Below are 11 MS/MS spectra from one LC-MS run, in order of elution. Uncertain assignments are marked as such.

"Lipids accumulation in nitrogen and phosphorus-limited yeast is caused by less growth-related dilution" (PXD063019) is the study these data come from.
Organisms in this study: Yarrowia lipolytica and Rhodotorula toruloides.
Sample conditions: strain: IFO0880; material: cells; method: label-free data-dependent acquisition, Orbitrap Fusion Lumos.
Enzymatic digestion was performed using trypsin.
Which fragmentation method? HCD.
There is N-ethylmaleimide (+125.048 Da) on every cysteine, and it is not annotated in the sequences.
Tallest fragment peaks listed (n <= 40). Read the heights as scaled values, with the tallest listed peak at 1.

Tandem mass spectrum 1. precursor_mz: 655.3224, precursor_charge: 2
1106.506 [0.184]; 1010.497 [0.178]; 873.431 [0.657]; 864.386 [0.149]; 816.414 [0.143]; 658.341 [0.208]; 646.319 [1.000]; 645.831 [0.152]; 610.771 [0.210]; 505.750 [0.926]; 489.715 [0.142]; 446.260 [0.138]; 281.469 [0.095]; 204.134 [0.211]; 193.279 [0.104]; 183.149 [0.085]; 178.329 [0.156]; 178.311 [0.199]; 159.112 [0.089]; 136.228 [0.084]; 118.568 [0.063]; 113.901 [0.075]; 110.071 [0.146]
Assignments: y2 204.134, y4 446.260, y6 658.341, y8 816.414, y9 873.431, y10 1010.497, y10²⁺ 505.750, b9 864.386, b11 1106.506, prec-H2O²⁺ 646.319, imm(H) 110.071
Proposed peptides:
  EAVHGSAPDIEGK (99%)
Mods: none | Intensity explained: 73% | Precursor neutral mass: 1308.630 Da

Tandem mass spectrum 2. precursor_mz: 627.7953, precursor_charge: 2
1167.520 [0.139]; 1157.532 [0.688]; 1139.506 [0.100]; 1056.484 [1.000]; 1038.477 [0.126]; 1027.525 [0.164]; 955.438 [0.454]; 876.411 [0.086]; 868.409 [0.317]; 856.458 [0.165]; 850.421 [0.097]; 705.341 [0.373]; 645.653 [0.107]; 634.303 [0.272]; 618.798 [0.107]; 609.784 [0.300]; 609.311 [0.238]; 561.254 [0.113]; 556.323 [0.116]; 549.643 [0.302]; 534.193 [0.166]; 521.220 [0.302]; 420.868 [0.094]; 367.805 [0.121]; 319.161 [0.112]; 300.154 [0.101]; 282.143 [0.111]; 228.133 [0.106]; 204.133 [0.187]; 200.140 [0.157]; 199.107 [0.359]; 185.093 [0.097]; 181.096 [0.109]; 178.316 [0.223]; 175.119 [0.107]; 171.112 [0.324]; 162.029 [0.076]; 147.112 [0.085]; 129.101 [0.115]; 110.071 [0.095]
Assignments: y1 147.112, y2 204.133, y3 319.161, y5 521.220, y6 634.303, y7 705.341, y8 868.409, y9 955.438, y10 1056.484, y11 1157.532, b2 199.107, b3 300.154, y1-H2O 129.101, y10-H2O 1038.477, b2-H2O 181.096, b3-H2O 282.143, a2 171.112, prec-H2O²⁺ 618.798
Proposed peptides:
  PTTSYALSDDGK (99%)
Mods: none | Intensity explained: 62% | Precursor neutral mass: 1253.576 Da

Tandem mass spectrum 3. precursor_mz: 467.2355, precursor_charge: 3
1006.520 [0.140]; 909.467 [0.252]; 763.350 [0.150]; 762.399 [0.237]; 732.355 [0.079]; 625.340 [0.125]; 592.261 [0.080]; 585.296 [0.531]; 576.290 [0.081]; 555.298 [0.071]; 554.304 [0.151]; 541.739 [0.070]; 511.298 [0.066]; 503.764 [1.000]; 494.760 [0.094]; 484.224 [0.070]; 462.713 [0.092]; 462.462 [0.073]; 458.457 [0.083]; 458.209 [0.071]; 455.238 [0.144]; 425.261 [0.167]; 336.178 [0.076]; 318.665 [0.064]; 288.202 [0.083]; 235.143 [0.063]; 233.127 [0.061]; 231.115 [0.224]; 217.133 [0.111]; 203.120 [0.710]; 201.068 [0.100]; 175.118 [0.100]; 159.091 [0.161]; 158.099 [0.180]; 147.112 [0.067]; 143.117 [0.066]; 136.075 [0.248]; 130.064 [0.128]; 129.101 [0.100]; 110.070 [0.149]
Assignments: y1 147.112, y4 511.298, y7 762.399, y8 909.467, y8²⁺ 455.238, y9 1006.520, y9²⁺ 503.764, y9³⁺ 336.178, y10²⁺ 585.296, b2 231.115, y1-H2O 129.101, a2 203.120, imm(H) 110.070, imm(Y) 136.075
Proposed peptides:
  MVYPFGGHHVQK (99%)
Mods: none | Intensity explained: 61% | Precursor neutral mass: 1398.685 Da

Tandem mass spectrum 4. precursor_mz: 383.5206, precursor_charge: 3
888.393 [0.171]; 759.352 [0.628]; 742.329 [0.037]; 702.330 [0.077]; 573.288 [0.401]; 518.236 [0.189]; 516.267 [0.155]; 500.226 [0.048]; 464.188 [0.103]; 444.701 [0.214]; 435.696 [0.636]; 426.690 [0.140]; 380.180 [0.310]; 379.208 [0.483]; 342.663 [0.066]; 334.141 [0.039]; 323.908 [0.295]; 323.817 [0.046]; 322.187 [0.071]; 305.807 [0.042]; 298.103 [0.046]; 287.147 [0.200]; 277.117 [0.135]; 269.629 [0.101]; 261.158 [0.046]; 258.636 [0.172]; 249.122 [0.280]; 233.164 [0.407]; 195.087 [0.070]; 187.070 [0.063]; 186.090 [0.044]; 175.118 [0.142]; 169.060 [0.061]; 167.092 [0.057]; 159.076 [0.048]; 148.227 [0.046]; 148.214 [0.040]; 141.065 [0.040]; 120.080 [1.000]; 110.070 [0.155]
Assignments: y1 175.118, y2 322.187, y3 379.208, y4 516.267, y4²⁺ 258.636, y5 573.288, y5²⁺ 287.147, y6 702.330, y7 759.352, y7²⁺ 380.180, y8 888.393, y8²⁺ 444.701, y9²⁺ 518.236, b2 261.158, y6-H2O²⁺ 342.663, y7-NH3 742.329, y8-H2O²⁺ 435.696, a2 233.164, int. EG-CO 159.076, int. GH-CO 167.092, int. EG-H2O 169.060, int. EG 187.070, int. GH 195.087, int. FE-CO 249.122, int. FE 277.117, int. FEG 334.141, imm(H) 110.070, imm(F) 120.080
Proposed peptides:
  LFEGEGHGFR (99%)
Mods: none | Intensity explained: 86% | Precursor neutral mass: 1147.540 Da

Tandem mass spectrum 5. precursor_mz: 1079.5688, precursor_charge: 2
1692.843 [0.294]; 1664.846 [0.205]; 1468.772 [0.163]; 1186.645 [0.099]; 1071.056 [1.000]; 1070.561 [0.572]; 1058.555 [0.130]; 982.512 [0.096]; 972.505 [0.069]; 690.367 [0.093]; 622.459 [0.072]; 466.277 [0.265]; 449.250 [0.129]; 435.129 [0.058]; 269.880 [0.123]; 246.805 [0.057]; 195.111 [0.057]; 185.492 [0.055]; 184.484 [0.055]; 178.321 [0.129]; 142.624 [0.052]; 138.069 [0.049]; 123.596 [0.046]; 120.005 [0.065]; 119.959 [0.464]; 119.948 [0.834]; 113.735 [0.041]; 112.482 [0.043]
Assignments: y4 466.277, y12 1186.645, y15 1468.772, y21²⁺ 982.512, b2 195.111, b8 690.367, b11 972.505, b19 1692.843, y4-NH3 449.250, y17-NH3 1664.846, prec-H2O²⁺ 1070.561, prec-NH3²⁺ 1071.056
Proposed peptides:
  PPAGPGGRPGQPPAMPAGVPPPR (60%)
Precursor neutral mass: 2157.123 Da

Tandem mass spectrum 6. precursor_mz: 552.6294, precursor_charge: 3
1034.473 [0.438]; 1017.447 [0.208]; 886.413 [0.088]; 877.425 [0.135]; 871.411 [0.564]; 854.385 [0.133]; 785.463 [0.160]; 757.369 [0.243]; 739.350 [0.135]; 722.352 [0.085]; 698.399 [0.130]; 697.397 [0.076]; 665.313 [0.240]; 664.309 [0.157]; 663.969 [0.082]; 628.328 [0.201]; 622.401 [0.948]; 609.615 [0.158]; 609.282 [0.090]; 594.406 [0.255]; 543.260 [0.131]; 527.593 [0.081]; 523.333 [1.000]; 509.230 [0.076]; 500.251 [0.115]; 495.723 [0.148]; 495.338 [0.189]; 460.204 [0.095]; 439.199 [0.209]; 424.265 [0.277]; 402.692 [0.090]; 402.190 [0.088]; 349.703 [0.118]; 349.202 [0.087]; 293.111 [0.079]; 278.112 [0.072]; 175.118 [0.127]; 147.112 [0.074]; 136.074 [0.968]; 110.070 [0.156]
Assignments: y1 147.112, y6 628.328, y7 757.369, y8 871.411, y9 1034.473, b4 424.265, b5 523.333, b6 622.401, b7 785.463, y8-NH3 854.385, y9-NH3 1017.447, y9-NH3²⁺ 509.230, a5 495.338, a6 594.406, int. YN 278.112, imm(Y) 136.074
Proposed peptides:
  RGPLVVYNEDN(-17.03)GIVK (70%)
Precursor neutral mass: 1654.866 Da

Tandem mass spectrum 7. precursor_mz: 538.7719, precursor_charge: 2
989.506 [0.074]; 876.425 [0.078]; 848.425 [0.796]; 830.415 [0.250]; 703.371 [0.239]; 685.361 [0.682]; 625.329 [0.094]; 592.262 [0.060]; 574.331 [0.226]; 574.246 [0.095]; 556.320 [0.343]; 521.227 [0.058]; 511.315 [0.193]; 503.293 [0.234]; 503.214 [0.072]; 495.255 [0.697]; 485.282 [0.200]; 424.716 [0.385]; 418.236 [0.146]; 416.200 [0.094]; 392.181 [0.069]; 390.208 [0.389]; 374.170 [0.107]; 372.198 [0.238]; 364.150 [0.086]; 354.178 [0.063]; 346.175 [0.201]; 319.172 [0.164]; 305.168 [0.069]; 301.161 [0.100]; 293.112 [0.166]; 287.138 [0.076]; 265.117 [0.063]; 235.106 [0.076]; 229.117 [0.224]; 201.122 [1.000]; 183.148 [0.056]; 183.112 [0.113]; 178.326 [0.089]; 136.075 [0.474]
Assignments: y3 319.172, y4 390.208, y5 503.293, y6 574.331, y7 685.361, y8 848.425, y8²⁺ 424.716, b2 229.117, b3 392.181, b4 503.214, b5 574.246, y3-H2O 301.161, y4-H2O 372.198, y5-H2O 485.282, y6-H2O 556.320, y8-H2O 830.415, y8-NH3²⁺ 416.200, b3-H2O 374.170, a2 201.122, imm(Y) 136.075
Proposed peptides:
  DIYE(-18.01)AIAGSR (50%)
  DIYEAIAGS(-18.01)R (30%)
The doubt is over which residue is modified.
Precursor neutral mass: 1075.529 Da

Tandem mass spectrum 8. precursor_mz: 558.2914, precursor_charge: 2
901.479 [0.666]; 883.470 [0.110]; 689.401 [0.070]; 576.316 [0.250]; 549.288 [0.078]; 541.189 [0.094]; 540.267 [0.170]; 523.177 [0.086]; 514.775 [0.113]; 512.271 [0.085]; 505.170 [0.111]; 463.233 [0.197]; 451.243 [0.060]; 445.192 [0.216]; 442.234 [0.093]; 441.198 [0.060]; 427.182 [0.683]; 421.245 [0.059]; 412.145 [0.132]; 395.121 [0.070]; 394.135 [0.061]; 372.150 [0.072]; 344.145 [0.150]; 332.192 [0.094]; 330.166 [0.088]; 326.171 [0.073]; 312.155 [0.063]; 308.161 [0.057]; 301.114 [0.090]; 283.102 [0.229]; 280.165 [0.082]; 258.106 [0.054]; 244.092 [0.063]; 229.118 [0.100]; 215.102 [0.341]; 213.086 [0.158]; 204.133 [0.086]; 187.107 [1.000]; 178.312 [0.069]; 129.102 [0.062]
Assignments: y2 204.133, y3 332.192, y4 463.233, y5 576.316, y6 689.401, y8 901.479, y8²⁺ 451.243, b2 215.102, b3 344.145, b4 427.182, b5 540.267, y1-H2O 129.102, y8-H2O 883.470, y8-H2O²⁺ 442.234, a2 187.107, a5 512.271, prec-H2O²⁺ 549.288, int. ET(-18.01) 213.086, int. VE 229.118, int. ET(-18.01)L-H2O 308.161, int. VET(-18.01) 312.155, int. ET(-18.01)L 326.171
Proposed peptides:
  DVET(-18.01)LLMQGK (85%)
Mods: dehydration on T4 | Intensity explained: 73% | Precursor neutral mass: 1114.568 Da

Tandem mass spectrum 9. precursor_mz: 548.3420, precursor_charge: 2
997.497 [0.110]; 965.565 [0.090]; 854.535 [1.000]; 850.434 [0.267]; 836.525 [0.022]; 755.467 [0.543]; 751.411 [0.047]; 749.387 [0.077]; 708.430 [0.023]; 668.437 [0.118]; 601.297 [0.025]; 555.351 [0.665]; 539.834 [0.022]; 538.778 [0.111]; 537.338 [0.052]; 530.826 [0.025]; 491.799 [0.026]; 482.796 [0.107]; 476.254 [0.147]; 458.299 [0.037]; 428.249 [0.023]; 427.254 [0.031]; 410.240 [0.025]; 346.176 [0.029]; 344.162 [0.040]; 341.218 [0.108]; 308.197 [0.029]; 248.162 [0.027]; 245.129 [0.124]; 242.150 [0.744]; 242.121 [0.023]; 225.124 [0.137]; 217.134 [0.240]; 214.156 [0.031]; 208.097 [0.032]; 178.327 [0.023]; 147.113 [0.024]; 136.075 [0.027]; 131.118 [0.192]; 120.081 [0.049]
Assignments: y1 147.113, y2 248.162, y4 458.299, y5 555.351, y6 668.437, y7 755.467, y8 854.535, y9²⁺ 491.799, b2 242.150, b3 341.218, b4 428.249, y5-H2O 537.338, y8-H2O 836.525, y9-NH3 965.565, y9-H2O²⁺ 482.796, b2-NH3 225.124, b4-H2O 410.240, a2 214.156, prec-NH3²⁺ 539.834, int. LPP 308.197
Proposed peptides:
  LQVSLPPLTK (99%)
Mods: none | Intensity explained: 70% | Precursor neutral mass: 1094.669 Da

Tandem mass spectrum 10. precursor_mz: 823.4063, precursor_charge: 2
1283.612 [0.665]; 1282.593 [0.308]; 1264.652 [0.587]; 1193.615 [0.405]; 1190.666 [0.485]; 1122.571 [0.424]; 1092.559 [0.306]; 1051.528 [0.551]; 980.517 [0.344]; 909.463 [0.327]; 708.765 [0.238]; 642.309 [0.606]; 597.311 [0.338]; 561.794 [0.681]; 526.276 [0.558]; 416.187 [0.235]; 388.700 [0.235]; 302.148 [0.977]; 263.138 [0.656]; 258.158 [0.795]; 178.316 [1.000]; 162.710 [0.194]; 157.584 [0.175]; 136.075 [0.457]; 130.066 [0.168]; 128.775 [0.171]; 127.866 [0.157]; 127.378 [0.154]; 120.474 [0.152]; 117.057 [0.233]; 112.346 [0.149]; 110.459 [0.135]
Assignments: y11 1092.559, b8 909.463, b9 980.517, b10 1051.528, b10²⁺ 526.276, b11 1122.571, b11²⁺ 561.794, b12 1193.615, b12²⁺ 597.311, b13 1264.652, imm(Y) 136.075
Proposed peptides:
  SELSHELIAAAAAYEA (90%)
Mods: none | Intensity explained: 39% | Precursor neutral mass: 1644.798 Da

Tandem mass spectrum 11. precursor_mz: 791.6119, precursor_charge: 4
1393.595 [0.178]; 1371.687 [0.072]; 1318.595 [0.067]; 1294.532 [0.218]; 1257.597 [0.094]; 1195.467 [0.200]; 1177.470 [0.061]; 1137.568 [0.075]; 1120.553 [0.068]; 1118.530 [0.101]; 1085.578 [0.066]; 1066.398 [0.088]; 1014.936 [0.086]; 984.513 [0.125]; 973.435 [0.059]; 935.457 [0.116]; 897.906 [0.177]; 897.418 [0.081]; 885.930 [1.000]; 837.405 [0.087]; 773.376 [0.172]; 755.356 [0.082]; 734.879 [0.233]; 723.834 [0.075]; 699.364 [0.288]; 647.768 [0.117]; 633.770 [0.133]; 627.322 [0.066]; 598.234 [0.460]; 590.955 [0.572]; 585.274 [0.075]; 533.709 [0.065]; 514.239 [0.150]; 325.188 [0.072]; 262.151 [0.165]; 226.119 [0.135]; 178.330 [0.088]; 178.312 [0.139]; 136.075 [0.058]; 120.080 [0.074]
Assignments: y2 262.151, y4 514.239, y5 627.322, y9 1118.530, y11 1318.595, y12²⁺ 723.834, y13²⁺ 773.376, y14²⁺ 837.405, y15²⁺ 885.930, y15³⁺ 590.955, y16²⁺ 935.457, b8 1066.398, b9 1195.467, b10 1294.532, b11 1393.595, int. PQ 226.119, int. VPQ 325.188, imm(F) 120.080, imm(Y) 136.075
Proposed peptides:
  FPVYEYNEEVVPQVQAEYEQAIHDSR with an aluminium ion in place of three protons (+23.958 Da); the site is not settled (40%)
Precursor neutral mass: 3162.418 Da